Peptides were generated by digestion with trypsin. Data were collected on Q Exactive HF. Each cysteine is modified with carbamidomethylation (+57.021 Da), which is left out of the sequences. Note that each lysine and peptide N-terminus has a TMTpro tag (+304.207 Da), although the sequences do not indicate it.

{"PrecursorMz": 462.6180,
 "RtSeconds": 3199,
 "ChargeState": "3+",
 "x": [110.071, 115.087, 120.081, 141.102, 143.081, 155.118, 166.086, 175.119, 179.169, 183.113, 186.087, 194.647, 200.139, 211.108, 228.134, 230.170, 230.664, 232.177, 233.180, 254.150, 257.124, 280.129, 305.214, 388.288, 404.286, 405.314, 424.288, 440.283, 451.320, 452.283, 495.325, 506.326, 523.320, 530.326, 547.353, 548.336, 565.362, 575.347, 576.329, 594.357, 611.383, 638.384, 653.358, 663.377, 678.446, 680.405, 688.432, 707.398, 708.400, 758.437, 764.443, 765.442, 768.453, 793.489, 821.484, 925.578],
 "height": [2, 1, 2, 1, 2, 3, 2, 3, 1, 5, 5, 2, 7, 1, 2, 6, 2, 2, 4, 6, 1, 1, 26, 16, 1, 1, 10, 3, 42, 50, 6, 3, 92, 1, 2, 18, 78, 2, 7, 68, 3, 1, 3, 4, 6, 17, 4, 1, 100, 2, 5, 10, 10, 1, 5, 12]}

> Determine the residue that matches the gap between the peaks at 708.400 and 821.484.
Peak-to-peak difference 113.084; matches leucine or isoleucine (L/I), residue mass 113.084.

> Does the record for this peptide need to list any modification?
No, none to report.

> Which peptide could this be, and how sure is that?
FAANINK, almost certain, 99%

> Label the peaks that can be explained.
708.400 (b4); 523.320 (b2); 565.362 (y2); 594.357 (b3); 452.283 (b1); 451.320 (y1); 305.214 (whole tag); 548.336 (y2-NH3); 680.405 (a4); 424.288 (a1); 200.139 (internal NI-CO); 495.325 (a2); 678.446 (y3); 186.087 (internal AN); 821.484 (b5); 228.134 (internal NI); 120.081 (Imm-F); 143.081 (internal AA); 547.353 (y2-H2O); 115.087 (internal AA-CO); 793.489 (a5); 257.124 (internal AAN)

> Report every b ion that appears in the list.
b1, b2, b3, b4 and b5.

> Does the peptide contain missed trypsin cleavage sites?
No site was missed.

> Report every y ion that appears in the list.
y1, y2 and y3.